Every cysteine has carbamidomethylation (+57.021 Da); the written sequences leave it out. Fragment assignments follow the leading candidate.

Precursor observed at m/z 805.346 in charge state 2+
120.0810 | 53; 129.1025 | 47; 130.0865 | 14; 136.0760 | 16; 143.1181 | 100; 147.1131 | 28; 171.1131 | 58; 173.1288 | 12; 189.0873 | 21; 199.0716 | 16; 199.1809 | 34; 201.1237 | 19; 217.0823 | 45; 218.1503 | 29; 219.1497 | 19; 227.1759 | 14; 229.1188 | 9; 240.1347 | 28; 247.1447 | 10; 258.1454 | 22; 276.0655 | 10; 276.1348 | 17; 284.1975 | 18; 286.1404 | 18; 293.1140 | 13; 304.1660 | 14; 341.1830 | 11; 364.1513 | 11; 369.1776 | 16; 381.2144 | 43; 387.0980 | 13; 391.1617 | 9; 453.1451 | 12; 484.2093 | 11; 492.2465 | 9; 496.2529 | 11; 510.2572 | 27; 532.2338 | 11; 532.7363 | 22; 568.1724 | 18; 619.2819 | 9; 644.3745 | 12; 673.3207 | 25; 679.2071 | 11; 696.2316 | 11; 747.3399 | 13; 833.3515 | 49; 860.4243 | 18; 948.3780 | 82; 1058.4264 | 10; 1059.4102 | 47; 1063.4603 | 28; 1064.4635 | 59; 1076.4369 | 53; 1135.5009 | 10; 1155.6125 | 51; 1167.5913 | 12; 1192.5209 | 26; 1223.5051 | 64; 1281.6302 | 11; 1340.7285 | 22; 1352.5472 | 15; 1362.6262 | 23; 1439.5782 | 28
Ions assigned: 147.11 y1, 218.15 y2, 381.21 y3, 510.26 y4, 673.32 y5, 833.35 y6, 948.38 y7, 1076.44 y8, 1223.51 y9, 1352.55 y10, 1439.58 y11, 171.11 b2, 258.15 b3, 129.10 y1-H2O, 130.09 y1-NH3, 201.12 y2-NH3, 492.25 y4-H2O, 1058.43 y8-H2O, 1059.41 y8-NH3, 240.13 b3-H2O, 369.18 b4-H2O, 143.12 a2, 189.09 int(SE-CO), 199.07 int(SE-H2O), 217.08 int(SE), 276.07 int(DC), 276.13 int(FQ), 293.11 int(YE), 364.15 int(SEF), 391.16 int(FQD), 453.15 int(CYE), 568.17 int(DCYE), 120.08 Imm-F, 136.08 Imm-Y
Sequences that fit:
1. GLSEFQDCYEYAK (0.99)
Mods: only the fixed ones
Theoretical neutral mass: 1608.6766 Da
Explained intensity: 66%
Precursor neutral mass: 1608.677 Da
Order not shown by the fragments: G1-L2

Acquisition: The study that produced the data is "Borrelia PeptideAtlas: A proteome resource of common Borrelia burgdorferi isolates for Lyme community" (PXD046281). The sample originates from Borreliella burgdorferi. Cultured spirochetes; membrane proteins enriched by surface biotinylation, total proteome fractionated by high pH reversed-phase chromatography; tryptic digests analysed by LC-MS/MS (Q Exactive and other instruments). Conditions of this sample: run type: fraction series; strain: B31-5A4; extract: total proteome, high pH reversed-phase fractionation; fraction: fraction 10.